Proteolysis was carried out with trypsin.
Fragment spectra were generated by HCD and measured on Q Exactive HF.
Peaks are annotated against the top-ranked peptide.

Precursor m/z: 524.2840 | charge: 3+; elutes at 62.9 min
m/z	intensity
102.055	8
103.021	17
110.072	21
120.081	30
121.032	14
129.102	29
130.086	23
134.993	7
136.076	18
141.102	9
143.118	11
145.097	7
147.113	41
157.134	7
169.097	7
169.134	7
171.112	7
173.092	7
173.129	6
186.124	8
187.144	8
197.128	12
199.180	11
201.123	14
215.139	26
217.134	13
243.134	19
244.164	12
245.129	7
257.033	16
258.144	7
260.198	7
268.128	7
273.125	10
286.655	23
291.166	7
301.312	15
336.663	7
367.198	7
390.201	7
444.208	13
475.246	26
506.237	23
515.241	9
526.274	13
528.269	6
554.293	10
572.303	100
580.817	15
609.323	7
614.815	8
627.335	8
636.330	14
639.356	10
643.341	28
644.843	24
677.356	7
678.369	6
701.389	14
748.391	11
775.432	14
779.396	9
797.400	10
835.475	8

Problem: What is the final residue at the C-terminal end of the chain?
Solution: K (lysine).

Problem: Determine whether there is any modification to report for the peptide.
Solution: No modifications to list.

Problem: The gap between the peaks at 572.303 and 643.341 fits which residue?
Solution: Difference 71.038, in line with alanine (A) (residue mass 71.037).

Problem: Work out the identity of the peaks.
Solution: 147.113 = y1, 291.166 = y3, 475.246 = y5, 572.303 = y6, 286.655 = y6++, 643.341 = y7, 243.134 = b2, 528.269 = b5, 627.335 = b6, 129.102 = y1-H2O, 130.086 = y1-NH3, 186.124 = y2-H2O, 554.293 = y6-H2O, 609.323 = b6-H2O, 797.400 = b8-H2O, 215.139 = a2, 102.055 = imm E

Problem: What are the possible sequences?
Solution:
1. LESPTVSTLAPPSSGK | 0.99

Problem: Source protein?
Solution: Pyrroline-5-carboxylate reductase 2 (Pycr2, Q922Q4), residues 292 to 307.

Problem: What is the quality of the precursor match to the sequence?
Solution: The calculated value is m/z 524.2823, and the resulting error is +3.3 ppm.

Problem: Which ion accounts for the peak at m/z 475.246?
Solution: mz=475.246; ion=y5; description=the last 5 residues (PSSGK), charge 1+

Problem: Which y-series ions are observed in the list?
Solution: y1, y3, y5, y6 and y7.